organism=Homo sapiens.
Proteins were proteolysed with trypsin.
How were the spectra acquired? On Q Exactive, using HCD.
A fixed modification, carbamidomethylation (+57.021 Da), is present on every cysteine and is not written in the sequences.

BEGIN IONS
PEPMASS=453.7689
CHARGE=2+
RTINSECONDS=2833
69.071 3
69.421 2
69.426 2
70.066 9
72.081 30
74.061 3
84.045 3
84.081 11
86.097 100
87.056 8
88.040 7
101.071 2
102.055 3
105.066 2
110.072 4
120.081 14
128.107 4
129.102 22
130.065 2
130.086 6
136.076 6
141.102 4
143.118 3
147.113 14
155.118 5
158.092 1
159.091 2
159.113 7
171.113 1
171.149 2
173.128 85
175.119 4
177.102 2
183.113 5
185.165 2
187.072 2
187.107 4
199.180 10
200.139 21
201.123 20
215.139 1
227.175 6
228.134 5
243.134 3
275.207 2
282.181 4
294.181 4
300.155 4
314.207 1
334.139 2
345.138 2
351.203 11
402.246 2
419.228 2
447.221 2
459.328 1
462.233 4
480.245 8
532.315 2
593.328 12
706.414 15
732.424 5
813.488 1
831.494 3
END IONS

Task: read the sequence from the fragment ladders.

With a charge of 2+, the precursor at m/z 453.7689 amounts to 905.523 Da as a neutral molecule.

y ladder (C-terminus first), start = water + proton (19.018):
y1 147.113: +128.095 = K
y2 294.181: +147.068 = F
y3 351.203: +57.022 = G
y4 480.245: +129.042 = E
y5 593.328: +113.083 = L/I
y6 706.414: +113.086 = L/I
Gap from the last y ion to MH+: 200.12 = maybe L/I + S, or T + V; order not shown

b ladder, read from the N-terminal end, beginning with a proton (1.007):
b2 201.123: +200.116 = maybe L/I + S, or T + V; order not shown
b3 314.207: +113.084 = L/I

Putting the steps together: <gap 200.116>LLEGFK. This is not a full sequence. Read L as L or I.

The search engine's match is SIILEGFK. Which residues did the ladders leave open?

SI weighs 200.116, for the gap of 200.116.
The whole peptide comes to 905.522 Da, against 905.523 measured.

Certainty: 0.99
Peak identities: 84.045 -> imm E-H2O; 84.081 -> imm K-NH3; 86.097 -> imm L/I; 102.055 -> imm E; 120.081 -> imm F; 129.102 -> y1-H2O; 130.086 -> y1-NH3; 147.113 -> y1; 173.128 -> a2; 183.113 -> b2-H2O; 187.072 -> int. EG; 199.180 -> int. II-CO; 201.123 -> b2; 215.139 -> int. LE-CO; 227.175 -> int. II; 243.134 -> int. LE; 294.181 -> y2; 300.155 -> int. LEG; 314.207 -> b3; 334.139 -> int. EGF; 351.203 -> y3; 447.221 -> int. LEGF; 462.233 -> y4-H2O; 480.245 -> y4; 593.328 -> y5; 706.414 -> y6